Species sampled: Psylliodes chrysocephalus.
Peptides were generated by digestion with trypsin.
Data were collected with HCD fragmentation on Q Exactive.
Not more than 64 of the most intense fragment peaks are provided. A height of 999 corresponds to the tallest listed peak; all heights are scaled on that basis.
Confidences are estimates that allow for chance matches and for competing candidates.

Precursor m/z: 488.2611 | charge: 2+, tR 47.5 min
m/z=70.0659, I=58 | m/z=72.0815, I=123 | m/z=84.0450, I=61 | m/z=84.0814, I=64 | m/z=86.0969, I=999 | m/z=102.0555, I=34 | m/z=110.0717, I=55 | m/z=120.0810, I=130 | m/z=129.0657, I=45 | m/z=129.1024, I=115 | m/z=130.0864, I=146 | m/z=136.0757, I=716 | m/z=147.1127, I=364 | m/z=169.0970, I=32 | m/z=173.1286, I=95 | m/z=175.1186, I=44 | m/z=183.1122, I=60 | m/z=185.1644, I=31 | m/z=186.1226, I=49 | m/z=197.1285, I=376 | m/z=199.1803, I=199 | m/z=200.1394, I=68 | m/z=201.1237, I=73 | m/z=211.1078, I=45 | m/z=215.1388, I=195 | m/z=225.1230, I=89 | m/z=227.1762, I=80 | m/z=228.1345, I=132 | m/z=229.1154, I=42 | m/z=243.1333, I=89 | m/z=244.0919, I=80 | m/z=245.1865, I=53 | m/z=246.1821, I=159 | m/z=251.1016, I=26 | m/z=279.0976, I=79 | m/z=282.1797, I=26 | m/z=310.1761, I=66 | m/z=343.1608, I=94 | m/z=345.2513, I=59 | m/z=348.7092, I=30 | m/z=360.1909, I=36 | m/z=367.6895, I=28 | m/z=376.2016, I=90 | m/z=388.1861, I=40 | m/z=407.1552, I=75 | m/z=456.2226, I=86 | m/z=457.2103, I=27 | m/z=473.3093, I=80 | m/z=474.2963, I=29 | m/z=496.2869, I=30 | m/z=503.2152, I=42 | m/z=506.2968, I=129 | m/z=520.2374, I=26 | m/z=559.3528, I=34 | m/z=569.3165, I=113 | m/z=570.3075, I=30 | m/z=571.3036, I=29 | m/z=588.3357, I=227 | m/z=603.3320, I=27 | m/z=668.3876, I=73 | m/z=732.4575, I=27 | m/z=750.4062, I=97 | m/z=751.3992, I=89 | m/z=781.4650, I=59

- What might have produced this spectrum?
  [Gln->pyro-Glu]-QLYDQVVK 99%

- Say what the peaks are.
  y1 = 147.1127, y2 = 246.1821, y3 = 345.2513, y4 = 473.3093, y5 = 588.3357, y6 = 751.3992, y6(2+) = 376.2016, b2 = 225.1230, b3 = 388.1861, b4 = 503.2152, y1-H2O = 129.1024, y1-NH3 = 130.0864, y5-NH3 = 571.3036, y6-NH3(2+) = 367.6895, a1 = 84.0450, a2 = 197.1285, a3 = 360.1909, int(QV-CO) = 200.1394, int(QV) = 228.1345, int(DQ) = 244.0919, int(YD-CO) = 251.1016, int(YD) = 279.0976, int(DQV) = 343.1608, int(YDQ) = 407.1552, int(LYDQ) = 520.2374, Imm-V = 72.0815, Imm-K-NH3 = 84.0814, Imm-L/I = 86.0969, Imm-Y = 136.0757

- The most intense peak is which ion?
  Ion: Imm-L/I. m/z: 86.0969. Corresponds to the immonium ion of leucine or isoleucine.